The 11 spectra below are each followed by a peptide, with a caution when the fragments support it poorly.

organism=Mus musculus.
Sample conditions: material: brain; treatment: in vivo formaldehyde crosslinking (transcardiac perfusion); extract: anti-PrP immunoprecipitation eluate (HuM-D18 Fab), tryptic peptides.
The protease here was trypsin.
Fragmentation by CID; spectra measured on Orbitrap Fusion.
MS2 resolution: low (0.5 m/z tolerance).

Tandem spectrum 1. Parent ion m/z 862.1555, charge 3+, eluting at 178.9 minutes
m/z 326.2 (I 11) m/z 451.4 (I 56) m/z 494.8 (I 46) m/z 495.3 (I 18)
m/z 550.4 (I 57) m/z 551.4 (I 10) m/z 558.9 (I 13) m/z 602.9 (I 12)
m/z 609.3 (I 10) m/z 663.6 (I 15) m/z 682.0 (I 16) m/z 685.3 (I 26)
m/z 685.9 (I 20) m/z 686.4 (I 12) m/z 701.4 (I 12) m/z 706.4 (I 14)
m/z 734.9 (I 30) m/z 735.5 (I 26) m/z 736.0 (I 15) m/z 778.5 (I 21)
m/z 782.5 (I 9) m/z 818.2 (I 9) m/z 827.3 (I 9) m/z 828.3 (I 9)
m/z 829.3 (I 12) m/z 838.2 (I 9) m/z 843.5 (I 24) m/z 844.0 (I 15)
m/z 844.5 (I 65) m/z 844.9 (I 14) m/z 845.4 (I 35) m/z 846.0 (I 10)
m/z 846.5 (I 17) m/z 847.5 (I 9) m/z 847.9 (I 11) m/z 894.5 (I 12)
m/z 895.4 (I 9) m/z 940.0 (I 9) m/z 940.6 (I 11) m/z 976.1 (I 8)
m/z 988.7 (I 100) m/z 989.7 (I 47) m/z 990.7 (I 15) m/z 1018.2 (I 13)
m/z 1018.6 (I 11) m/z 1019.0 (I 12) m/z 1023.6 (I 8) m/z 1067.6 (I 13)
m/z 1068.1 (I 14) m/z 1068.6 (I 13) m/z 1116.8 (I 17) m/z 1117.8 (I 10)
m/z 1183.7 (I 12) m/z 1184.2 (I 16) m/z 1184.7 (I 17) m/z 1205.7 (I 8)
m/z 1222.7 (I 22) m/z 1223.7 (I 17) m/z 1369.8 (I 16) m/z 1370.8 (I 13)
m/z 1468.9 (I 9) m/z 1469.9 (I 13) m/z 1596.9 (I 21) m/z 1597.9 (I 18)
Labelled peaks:
y(1)+: 451.4
y(2)+: 550.4
y(3)+: 663.6
y(4)+: 778.5
y(6)+: 988.7
y(6)++: 494.8
y(7)+: 1116.8
y(7)++: 558.9
y(9)++: 682.0
y(15)++: 940.0
b(7)+: 706.4
b(9)+: 894.5
b(13)+: 1222.7
b(14)+: 1369.8
b(14)++: 685.3
b(15)+: 1468.9
b(15)++: 734.9
b(16)+: 1596.9
b(20)++: 1018.2
b(21)++: 1067.6
b(13)-H2O++: 602.9
y(2)+ isotope: 551.4
b(9)+ isotope: 895.4
y(6)+ isotope: 989.7
y(7)+ isotope: 1117.8
b(13)+ isotope: 1223.7
b(14)+ isotope: 1370.8
b(16)+ isotope: 1597.9
Candidate peptides:
1. FLFGGLAGMGATVFVQPLDLVK(itraq8) [fairly high, 90%]
Modified residues: an iTRAQ 8-plex tag on K22
Elemental formula: C116[13C]7H194N27[15N]O30S
Intensity explained: 55%
Observed mass: 2583.445 Da

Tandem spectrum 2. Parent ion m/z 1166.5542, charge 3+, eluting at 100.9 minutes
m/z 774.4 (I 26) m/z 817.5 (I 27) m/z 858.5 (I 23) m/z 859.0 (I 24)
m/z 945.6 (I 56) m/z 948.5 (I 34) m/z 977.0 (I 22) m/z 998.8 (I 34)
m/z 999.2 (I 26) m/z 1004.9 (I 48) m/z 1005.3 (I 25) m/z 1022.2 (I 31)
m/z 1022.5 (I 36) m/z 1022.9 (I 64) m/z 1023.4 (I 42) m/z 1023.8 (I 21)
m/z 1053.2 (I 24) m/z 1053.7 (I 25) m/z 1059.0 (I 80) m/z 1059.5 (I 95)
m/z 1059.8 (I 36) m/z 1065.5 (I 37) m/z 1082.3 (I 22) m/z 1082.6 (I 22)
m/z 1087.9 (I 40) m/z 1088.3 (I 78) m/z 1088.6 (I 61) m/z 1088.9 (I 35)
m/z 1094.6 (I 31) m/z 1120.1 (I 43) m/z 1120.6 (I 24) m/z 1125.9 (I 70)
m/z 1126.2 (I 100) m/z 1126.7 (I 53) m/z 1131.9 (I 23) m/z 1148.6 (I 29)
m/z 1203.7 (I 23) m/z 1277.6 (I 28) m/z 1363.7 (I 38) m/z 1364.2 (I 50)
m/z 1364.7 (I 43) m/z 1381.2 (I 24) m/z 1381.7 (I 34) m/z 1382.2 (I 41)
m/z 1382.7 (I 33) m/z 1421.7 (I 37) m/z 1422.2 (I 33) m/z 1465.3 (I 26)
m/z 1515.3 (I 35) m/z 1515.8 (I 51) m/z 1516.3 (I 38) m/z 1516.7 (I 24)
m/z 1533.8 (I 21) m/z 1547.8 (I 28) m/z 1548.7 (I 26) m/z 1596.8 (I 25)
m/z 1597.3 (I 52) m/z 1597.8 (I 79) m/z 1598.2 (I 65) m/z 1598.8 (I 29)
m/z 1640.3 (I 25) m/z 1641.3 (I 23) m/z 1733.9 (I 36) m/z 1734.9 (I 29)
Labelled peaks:
b(5)+: 817.5
b(6)+: 945.6
b(9)+: 1203.7
b(12)++: 774.4
b(14)+: 1733.9
b(20)++: 1363.7
b(21)++: 1421.7
b(23)++: 1515.3
b(24)++: 1596.8
b(25)++: 1640.3
b(14)-H2O++: 858.5
b(12)+ or y(26)++: 1547.8
b(14)+ isotope: 1734.9
Candidate peptides:
1. (itraq8)-VDNALQSGNSQESVTEQDSK(itraq8)DSTYSLS [medium, 80%]
2. anything else [very low, 20%]
Observed mass: 3496.641 Da

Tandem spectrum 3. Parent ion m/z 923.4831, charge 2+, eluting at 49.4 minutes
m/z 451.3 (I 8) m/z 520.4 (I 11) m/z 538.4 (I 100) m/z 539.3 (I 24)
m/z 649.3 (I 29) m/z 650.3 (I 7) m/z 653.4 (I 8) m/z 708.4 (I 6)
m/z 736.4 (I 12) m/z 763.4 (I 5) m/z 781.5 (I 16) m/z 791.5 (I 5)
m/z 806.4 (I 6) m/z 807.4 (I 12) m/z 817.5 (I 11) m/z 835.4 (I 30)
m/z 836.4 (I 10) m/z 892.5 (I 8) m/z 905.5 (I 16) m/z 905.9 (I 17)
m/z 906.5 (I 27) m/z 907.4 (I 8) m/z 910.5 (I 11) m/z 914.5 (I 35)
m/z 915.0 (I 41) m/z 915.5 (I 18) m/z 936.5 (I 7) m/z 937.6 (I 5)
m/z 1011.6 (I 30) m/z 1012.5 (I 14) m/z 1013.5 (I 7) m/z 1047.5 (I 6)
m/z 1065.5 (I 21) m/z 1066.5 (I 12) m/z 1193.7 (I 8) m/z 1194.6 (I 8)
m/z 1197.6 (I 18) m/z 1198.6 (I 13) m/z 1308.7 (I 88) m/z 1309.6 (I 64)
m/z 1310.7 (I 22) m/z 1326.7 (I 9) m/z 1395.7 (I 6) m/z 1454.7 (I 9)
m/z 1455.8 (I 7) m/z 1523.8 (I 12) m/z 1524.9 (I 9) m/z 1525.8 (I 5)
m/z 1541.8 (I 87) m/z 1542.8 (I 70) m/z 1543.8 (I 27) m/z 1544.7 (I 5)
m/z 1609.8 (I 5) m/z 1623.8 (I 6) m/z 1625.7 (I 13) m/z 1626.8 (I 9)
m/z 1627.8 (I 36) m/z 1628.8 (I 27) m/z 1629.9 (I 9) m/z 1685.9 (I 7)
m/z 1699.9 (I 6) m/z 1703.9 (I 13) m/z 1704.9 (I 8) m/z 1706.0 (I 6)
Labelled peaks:
y(1)+: 451.3
y(2)+: 538.4
y(3)+: 653.4
y(4)+: 781.5
y(5)+: 910.5
y(6)+: 1011.6
y(8)+: 1197.6
y(9)+: 1326.7
y(10)+: 1454.7
b(3)+: 649.3
b(4)+: 736.4
b(5)+: 835.4
b(6)+: 936.5
b(7)+: 1065.5
b(8)+: 1193.7
b(9)+: 1308.7
b(10)+: 1395.7
y(4)-H2O+: 763.4
y(5)-H2O+: 892.5
b(5)-H2O+: 817.5
b(7)-H2O+: 1047.5
a(4)+: 708.4
a(5)+: 807.4
b(2)+ or y(2)-H2O+: 520.4
precursor-H2O++: 914.5
y(2)+ isotope: 539.3
b(3)+ isotope: 650.3
b(5)+ isotope: 836.4
b(6)+ isotope: 937.6
y(6)+ isotope: 1012.5
b(7)+ isotope: 1066.5
y(8)+ isotope: 1198.6
b(9)+ isotope: 1309.6
y(10)+ isotope: 1455.8
Candidate peptides:
1. (itraq8)-SQESVTEQDSK(itraq8) [high, 99%]
Modified residues: an iTRAQ 8-plex tag on the N-terminus and an iTRAQ 8-plex tag on K11
Elemental formula: C62[13C]14H128N20[15N]2O30
Intensity explained: 55%
Observed mass: 1844.952 Da

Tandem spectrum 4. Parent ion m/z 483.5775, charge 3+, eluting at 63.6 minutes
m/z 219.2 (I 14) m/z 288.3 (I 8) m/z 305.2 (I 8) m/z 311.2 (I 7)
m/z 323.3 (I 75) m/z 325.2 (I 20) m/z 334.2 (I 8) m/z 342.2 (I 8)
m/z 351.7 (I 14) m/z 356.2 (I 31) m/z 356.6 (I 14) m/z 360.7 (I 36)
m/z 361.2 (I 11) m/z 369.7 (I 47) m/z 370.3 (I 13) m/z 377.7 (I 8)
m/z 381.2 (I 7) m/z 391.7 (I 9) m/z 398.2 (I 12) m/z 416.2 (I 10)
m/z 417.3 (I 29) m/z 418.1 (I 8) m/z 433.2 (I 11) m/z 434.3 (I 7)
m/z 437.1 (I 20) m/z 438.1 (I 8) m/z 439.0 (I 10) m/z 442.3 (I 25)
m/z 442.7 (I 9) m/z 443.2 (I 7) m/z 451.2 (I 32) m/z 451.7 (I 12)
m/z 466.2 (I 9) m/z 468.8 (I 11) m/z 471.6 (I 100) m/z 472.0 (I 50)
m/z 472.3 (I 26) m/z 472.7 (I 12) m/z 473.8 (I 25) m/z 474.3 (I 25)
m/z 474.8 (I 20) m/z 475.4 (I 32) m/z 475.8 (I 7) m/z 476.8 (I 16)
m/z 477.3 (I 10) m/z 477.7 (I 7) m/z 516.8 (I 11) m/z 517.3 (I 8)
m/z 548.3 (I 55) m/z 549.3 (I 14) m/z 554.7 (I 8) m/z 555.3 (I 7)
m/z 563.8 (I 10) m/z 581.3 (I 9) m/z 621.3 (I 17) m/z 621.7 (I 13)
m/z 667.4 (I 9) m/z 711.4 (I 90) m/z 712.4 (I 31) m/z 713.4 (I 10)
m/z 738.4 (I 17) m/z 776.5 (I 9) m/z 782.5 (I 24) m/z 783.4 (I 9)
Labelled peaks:
y(2)+: 288.3
y(3)+: 417.3
y(4)+: 548.3
y(5)+: 711.4
y(5)++: 356.2
y(6)+: 782.5
y(6)++: 391.7
b(4)+: 667.4
b(4)++: 334.2
b(5)+: 738.4
b(5)++: 369.7
b(7)++: 516.8
b(8)++: 581.3
b(5)-H2O++: 360.7
y(7)++ or b(6)-H2O++: 442.3
b(6)++ or a(2)+: 451.2
y(3)+ isotope: 418.1
y(4)+ isotope: 549.3
y(5)+ isotope: 712.4
y(6)+ isotope: 783.4
Candidate peptides:
1. (itraq8)-SSSTAYMQ(deam)LR [fairly high, 85%]
2. anything else [very low, 15%]
Modified residues: an iTRAQ 8-plex tag on the N-terminus and deamidation on Q8
Elemental formula: C54[13C]7H101N16[15N]O21S
Intensity explained: 40%
Observed mass: 1447.711 Da

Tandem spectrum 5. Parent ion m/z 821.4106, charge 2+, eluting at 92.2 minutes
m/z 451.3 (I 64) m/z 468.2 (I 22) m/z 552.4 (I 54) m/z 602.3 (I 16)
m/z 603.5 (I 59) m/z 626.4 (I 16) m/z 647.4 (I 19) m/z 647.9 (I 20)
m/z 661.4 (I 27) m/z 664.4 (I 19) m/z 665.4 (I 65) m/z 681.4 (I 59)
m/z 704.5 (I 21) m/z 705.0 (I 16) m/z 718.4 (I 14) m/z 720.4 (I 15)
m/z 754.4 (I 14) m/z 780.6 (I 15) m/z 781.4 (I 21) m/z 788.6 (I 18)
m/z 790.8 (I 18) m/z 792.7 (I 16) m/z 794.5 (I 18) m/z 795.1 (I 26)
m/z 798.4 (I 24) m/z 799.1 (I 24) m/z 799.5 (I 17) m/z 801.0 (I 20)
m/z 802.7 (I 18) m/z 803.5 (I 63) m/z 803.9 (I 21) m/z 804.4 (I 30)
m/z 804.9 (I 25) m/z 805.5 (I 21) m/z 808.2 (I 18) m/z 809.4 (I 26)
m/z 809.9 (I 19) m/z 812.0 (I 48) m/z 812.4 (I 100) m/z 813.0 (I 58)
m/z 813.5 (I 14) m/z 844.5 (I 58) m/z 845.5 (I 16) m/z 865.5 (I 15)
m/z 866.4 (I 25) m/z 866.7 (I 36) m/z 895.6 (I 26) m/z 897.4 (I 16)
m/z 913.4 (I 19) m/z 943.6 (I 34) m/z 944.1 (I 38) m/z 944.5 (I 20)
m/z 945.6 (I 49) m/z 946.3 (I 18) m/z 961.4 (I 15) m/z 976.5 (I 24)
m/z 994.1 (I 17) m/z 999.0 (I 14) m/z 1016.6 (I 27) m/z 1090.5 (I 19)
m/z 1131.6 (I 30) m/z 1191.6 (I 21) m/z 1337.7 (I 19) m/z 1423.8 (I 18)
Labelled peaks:
y(1)+: 451.3
y(2)+: 552.4
y(3)+: 681.4
y(4)+: 844.5
y(5)+: 945.6
y(6)+: 1016.6
y(7)+: 1131.6
y(8)++: 647.9
y(9)++: 704.5
b(5)+: 626.4
b(7)+: 798.4
b(8)+: 961.4
b(9)+: 1090.5
b(10)+: 1191.6
y(3)-NH3+: 664.4
precursor-H2O++: 812.4
y(4)+ isotope: 845.5
Candidate peptides:
1. YALYDATYETK(itraq8) [high, 99%]
Modified residues: an iTRAQ 8-plex tag on K11
Elemental formula: C69[13C]7H112N15[15N]O24
Intensity explained: 35%
Observed mass: 1640.807 Da

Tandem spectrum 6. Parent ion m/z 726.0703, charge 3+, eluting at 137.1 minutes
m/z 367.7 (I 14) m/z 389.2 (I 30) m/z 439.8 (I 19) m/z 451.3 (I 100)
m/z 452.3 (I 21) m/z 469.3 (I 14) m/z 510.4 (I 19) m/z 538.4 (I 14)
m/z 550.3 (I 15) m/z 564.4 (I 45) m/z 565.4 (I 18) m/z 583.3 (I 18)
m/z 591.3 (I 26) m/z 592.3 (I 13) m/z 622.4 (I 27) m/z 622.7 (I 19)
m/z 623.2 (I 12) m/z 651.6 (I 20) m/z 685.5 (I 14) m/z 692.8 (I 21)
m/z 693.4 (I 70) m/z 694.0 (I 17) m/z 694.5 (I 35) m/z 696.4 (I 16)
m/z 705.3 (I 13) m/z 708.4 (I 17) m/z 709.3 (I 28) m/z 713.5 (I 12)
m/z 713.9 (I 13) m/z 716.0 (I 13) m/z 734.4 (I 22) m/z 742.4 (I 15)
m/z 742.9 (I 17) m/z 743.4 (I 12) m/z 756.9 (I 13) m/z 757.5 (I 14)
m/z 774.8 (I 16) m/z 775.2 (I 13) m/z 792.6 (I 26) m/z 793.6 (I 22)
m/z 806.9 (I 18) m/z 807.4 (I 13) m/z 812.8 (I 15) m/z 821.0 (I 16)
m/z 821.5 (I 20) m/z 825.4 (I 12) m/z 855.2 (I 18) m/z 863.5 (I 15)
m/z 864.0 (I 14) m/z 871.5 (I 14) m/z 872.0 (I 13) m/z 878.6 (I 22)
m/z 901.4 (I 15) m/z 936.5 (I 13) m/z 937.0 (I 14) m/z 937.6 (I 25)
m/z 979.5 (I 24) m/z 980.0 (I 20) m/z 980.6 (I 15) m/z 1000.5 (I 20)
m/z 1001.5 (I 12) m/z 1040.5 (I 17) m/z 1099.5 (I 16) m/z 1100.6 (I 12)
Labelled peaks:
y(1)+: 451.3
y(2)+: 564.4
y(3)+: 693.4
y(4)+: 792.6
b(8)+: 901.4
b(9)+: 1000.5
b(10)+: 1099.5
b(10)++: 550.3
b(13)++: 692.8
b(14)++: 742.4
b(15)++: 806.9
b(16)++: 863.5
y(1)+ isotope: 452.3
y(2)+ isotope: 565.4
b(9)+ isotope: 1001.5
b(10)+ isotope: 1100.6
Candidate peptides:
1. MQVNAEEVVVGDLVEIK(itraq8) [high, 99%]
Modified residues: an iTRAQ 8-plex tag on K17
Elemental formula: C88[13C]7H162N23[15N]O31S
Intensity explained: 34%
Observed mass: 2175.189 Da

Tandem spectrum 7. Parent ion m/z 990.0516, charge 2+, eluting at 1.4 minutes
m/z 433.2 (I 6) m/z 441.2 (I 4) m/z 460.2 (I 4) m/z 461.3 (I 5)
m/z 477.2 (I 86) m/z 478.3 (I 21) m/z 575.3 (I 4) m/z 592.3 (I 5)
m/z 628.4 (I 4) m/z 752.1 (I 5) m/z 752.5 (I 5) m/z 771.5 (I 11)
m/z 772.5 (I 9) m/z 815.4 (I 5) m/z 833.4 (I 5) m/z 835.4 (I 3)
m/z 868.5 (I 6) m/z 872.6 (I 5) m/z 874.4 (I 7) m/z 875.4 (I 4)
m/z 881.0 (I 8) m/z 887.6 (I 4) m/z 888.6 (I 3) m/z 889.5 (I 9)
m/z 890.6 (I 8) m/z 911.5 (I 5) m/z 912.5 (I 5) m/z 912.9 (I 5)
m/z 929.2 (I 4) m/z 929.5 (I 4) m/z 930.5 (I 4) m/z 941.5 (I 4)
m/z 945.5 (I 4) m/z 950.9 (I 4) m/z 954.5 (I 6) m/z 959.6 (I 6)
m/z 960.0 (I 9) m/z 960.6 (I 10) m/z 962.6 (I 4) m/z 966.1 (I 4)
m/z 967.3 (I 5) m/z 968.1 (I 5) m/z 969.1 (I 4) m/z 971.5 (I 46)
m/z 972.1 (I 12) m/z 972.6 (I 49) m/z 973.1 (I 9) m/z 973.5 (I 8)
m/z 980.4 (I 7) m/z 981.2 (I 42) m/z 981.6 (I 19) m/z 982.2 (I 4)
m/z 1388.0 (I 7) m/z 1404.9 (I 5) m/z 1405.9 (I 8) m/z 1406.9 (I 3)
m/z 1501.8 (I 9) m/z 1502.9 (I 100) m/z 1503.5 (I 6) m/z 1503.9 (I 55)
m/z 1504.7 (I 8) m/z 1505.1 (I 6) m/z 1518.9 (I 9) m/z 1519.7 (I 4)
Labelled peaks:
y(5)+: 477.2
y(6)+: 592.3
y(8)+: 835.4
y(12)+: 1518.9
b(1)+: 461.3
b(7)+: 1388.0
b(8)+: 1502.9
y(5)-NH3+: 460.2
y(6)-NH3+: 575.3
y(9)-H2O+: 874.4
y(11)-NH3+: 1404.9
y(12)-NH3+: 1501.8
b(3)-H2O+: 972.6
a(3)+: 962.6
precursor-H2O++: 981.2
y(5)+ isotope: 478.3
y(12)+ isotope: 1519.7
Candidate peptides:
1. (itraq8)-RPK(itraq8)PGGWN(deam)TGGSR [low, 45%]
2. anything else [low, 55%]
Observed mass: 1978.089 Da

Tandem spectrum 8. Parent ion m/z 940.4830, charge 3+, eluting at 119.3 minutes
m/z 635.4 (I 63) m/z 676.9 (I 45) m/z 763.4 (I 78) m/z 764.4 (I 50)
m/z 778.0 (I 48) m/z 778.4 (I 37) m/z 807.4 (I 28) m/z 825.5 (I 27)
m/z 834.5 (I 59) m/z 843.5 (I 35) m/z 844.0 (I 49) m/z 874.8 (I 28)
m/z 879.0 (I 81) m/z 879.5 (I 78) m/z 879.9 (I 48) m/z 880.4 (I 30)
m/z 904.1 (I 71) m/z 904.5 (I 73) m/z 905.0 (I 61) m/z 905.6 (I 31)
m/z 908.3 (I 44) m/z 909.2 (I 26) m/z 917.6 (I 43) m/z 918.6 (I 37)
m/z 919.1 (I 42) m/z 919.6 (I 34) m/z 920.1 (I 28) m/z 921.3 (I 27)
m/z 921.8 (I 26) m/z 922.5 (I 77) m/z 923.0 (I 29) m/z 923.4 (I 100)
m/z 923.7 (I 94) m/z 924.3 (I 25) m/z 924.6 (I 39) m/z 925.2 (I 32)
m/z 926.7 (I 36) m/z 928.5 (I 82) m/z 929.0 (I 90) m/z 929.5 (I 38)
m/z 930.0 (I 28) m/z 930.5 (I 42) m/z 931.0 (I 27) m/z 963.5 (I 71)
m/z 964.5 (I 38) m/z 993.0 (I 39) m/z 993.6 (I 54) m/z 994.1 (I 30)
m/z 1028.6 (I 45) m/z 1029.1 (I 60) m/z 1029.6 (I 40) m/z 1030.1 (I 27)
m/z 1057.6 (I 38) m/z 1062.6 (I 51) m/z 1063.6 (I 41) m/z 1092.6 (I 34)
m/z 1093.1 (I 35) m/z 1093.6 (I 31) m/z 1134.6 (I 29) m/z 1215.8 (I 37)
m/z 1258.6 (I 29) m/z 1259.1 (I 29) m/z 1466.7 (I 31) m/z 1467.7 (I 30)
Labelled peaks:
y(5)+: 635.4
y(7)+: 763.4
y(8)+: 834.5
y(9)+: 963.5
y(10)+: 1062.6
y(14)+: 1466.7
b(9)+: 1215.8
b(10)++: 676.9
b(12)++: 778.0
b(13)++: 843.5
b(14)++: 879.0
b(15)++: 928.5
b(16)++: 993.0
b(17)++: 1028.6
b(19)++: 1092.6
b(22)++: 1258.6
y(7)+ isotope: 764.4
y(9)+ isotope: 964.5
y(10)+ isotope: 1063.6
y(14)+ isotope: 1467.7
Candidate peptides:
1. (itraq8)-ATLQEVVGLHSDMAVEAGAPYAER isolated at M+1 [fairly high, 85%]
2. anything else [very low, 15%]
Modified residues: an iTRAQ 8-plex tag on the N-terminus
Elemental formula: C115[13C]7H196N33[15N]O40S
Intensity explained: 34%
Observed mass: 2818.427 Da (M+1 peak)

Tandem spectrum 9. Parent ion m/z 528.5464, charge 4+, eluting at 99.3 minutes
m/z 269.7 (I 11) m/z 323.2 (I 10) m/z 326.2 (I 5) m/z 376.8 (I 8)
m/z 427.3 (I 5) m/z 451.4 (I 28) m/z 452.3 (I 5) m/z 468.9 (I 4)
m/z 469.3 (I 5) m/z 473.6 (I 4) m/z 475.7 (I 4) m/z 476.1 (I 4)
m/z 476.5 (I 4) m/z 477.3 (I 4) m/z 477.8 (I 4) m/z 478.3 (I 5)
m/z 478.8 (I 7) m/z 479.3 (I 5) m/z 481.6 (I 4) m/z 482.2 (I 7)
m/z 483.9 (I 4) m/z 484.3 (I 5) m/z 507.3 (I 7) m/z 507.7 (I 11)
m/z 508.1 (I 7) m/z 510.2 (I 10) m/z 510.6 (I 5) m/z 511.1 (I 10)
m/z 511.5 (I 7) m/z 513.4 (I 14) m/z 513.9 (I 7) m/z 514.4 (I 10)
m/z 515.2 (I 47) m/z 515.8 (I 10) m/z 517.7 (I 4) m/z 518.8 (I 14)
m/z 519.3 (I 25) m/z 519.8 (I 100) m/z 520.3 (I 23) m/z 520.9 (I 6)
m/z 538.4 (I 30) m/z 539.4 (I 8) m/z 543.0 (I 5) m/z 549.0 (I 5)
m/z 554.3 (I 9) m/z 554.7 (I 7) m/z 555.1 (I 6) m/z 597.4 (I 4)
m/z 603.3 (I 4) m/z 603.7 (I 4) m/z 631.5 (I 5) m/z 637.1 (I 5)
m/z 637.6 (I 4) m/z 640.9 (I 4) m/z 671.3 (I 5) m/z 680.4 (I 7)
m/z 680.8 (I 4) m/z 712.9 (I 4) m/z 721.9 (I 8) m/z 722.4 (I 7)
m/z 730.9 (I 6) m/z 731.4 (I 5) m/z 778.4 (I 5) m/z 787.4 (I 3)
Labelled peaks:
y(1)+: 451.4
y(2)+: 538.4
y(2)++: 269.7
b(2)+: 507.3
b(11)-H2O++: 721.9
y(1)+ isotope: 452.3
y(2)+ isotope: 539.4
Candidate peptides:
1. (itraq8)-DSTYSLSSTLTLSK(itraq8) [high, 99%]
Modified residues: an iTRAQ 8-plex tag on the N-terminus and an iTRAQ 8-plex tag on K14
Elemental formula: C78[13C]14H155N21[15N]2O32
Intensity explained: 16%
Observed mass: 2110.156 Da

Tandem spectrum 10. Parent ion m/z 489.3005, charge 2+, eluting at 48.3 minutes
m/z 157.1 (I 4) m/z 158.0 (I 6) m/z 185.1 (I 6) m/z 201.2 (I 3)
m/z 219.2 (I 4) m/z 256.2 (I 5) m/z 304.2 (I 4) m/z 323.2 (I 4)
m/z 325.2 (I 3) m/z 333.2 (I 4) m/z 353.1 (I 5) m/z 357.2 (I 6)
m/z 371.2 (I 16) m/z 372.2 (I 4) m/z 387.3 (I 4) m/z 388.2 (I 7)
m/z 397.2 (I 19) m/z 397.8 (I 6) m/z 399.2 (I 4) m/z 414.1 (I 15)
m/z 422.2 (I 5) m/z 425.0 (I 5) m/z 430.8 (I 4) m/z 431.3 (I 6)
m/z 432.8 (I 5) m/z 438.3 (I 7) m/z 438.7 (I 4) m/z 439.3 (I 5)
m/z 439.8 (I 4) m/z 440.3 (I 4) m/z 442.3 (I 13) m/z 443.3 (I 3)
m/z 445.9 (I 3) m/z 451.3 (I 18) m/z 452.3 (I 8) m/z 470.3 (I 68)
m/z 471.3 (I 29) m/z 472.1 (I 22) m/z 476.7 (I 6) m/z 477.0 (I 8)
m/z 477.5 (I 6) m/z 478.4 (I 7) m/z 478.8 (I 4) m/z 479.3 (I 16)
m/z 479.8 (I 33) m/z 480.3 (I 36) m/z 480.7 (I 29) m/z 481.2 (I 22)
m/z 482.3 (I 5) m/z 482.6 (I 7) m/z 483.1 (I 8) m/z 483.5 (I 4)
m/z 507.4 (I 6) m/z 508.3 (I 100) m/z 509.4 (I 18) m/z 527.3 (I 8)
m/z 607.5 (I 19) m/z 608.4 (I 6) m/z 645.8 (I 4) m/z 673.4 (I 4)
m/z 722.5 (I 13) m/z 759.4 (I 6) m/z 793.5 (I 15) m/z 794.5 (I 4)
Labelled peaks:
y(1)+: 451.3
y(2)+: 508.3
y(3)+: 607.5
y(4)+: 722.5
y(5)+: 793.5
y(5)++: 397.2
b(2)+: 185.1
b(3)+: 256.2
b(4)+: 371.2
b(5)+: 470.3
b(6)+: 527.3
a(2)+: 157.1
a(5)+: 442.3
precursor-H2O++: 480.3
b(4)+ isotope: 372.2
b(5)+ isotope: 471.3
y(2)+ isotope: 509.4
y(3)+ isotope: 608.4
y(5)+ isotope: 794.5
Candidate peptides:
1. LAADVGK(itraq8) [high, 99%]
Modified residues: an iTRAQ 8-plex tag on K7
Elemental formula: C36[13C]7H76N11[15N]O13
Intensity explained: 54%
Observed mass: 976.586 Da

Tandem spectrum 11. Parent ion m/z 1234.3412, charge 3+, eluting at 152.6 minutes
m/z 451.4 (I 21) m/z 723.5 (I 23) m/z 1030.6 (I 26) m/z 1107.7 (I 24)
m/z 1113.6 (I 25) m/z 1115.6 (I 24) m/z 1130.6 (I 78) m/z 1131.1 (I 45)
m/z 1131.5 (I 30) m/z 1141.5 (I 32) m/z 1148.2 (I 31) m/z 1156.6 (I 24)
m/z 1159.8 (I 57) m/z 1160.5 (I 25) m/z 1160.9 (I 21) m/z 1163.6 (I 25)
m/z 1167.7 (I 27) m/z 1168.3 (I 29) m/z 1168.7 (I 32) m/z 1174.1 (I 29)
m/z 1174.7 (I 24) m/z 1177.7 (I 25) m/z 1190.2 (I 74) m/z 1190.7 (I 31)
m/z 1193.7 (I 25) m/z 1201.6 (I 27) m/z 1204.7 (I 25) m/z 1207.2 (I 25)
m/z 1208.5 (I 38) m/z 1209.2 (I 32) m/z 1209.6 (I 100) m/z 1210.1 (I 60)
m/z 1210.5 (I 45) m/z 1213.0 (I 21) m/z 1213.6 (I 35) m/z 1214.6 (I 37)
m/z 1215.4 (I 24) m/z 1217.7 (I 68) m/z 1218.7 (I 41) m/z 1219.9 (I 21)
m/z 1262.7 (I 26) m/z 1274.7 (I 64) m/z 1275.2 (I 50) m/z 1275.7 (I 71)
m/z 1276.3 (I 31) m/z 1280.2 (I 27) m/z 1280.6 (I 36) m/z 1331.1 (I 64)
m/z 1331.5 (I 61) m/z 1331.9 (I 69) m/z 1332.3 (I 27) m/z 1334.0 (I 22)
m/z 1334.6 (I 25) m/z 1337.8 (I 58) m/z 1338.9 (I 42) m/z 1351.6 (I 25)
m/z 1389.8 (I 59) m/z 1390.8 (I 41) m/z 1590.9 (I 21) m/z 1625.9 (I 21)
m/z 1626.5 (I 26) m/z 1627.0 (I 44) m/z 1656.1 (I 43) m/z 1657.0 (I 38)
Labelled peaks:
y(1)+: 451.4
y(7)+: 1159.8
y(8)+: 1274.7
y(9)+: 1389.8
b(12)+: 1656.1
b(19)++: 1156.6
b(20)++: 1214.6
b(27)++: 1625.9
b(21)-H2O++: 1262.7
y(9)+ isotope: 1390.8
b(12)+ isotope: 1657.0
Candidate peptides:
1. NIILEEGK(itraq8)EILVGDVGQTVDDPYTTFVK(itraq8) [medium, 75%]
2. anything else [very low, 25%]
Observed mass: 3700.002 Da